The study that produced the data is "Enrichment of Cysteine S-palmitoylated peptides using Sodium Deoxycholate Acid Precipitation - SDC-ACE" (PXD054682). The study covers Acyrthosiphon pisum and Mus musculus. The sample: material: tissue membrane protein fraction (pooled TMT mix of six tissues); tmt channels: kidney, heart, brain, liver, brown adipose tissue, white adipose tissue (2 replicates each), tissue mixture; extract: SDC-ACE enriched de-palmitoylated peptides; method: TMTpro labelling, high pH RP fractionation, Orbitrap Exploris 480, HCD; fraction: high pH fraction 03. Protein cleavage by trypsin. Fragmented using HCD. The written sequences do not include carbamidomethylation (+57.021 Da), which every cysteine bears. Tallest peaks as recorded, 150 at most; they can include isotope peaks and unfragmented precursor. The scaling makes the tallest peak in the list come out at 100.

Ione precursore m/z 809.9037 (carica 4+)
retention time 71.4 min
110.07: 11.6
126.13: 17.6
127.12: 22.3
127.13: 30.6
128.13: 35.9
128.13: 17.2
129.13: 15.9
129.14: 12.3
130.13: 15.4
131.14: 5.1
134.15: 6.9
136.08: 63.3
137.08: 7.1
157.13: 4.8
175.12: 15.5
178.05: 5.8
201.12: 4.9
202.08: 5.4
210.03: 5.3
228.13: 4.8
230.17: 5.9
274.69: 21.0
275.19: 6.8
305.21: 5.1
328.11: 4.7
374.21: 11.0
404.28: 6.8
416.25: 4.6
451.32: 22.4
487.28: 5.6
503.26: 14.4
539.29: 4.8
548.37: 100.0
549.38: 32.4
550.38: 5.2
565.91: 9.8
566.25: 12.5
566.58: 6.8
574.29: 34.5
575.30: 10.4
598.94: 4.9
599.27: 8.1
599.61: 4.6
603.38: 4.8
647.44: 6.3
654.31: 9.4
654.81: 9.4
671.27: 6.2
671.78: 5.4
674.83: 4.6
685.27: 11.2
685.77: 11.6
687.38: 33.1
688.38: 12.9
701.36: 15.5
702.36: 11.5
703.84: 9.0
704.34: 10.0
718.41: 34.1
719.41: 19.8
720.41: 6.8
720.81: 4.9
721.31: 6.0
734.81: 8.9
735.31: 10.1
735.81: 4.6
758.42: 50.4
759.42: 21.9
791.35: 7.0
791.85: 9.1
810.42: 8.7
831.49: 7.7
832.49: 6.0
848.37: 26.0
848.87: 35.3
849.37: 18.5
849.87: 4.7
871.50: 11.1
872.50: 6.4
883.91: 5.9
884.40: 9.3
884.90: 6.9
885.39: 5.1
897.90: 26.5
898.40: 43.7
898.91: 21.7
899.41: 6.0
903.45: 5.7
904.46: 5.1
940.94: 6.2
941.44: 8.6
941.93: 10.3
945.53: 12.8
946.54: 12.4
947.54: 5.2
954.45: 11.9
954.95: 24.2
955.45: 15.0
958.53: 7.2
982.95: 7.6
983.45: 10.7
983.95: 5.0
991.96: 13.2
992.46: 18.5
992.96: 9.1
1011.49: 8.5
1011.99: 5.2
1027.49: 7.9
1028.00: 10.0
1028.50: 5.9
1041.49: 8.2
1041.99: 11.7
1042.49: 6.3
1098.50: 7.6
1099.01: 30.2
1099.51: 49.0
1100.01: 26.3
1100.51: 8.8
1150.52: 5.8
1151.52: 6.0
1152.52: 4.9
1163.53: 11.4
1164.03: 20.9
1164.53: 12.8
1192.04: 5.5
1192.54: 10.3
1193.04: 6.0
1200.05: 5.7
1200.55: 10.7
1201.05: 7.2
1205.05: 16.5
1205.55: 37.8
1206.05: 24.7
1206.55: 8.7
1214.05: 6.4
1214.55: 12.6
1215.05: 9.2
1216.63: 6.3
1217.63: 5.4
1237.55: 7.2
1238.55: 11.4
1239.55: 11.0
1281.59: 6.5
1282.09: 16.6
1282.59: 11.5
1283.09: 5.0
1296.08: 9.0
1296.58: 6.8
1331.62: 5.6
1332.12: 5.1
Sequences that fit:
#1 ADSDPHGPHTCGHVLNVIIGSNSLALAEAQR (secure, 99%)
Modifications: only the fixed ones; Molecular formula: C136H218N44O46S; Monoisotopic mass: 3235.5793 Da; Protein: Glycerate kinase (Glyctk, Q8QZY2); Observed mass: 3235.586 Da
Ions assigned: y1 = 175.12 | y3 = 374.21 | y4 = 503.26 | y5 = 574.29 | y6 = 687.38 | y7 = 758.42 | y8 = 871.50 | y9 = 958.53 | y12 = 1216.63 | b13++ = 685.27 | b14++ = 734.81 | b15++ = 791.35 | b16++ = 848.37 | b16+++ = 565.91 | b17++ = 897.90 | b17+++ = 598.94 | b18++ = 954.45 | Imm-H = 110.07 | b16+++ isotope = 566.25 | b16+++ 2nd isotope = 566.58 | y5 isotope = 575.30 | b17+++ isotope = 599.27 | b17+++ 2nd isotope = 599.61 | b13++ isotope = 685.77 | y6 isotope = 688.38 | b14++ isotope = 735.31 | b14++ 2nd isotope = 735.81 | y7 isotope = 759.42 | b15++ isotope = 791.85 | b16++ isotope = 848.87 | b16++ 2nd isotope = 849.37 | b16++ 3rd isotope = 849.87 | y8 isotope = 872.50 | b17++ isotope = 898.40 | b17++ 2nd isotope = 898.91 | b17++ 3rd isotope = 899.41 | b18++ isotope = 954.95 | b18++ 2nd isotope = 955.45 | y12 isotope = 1217.63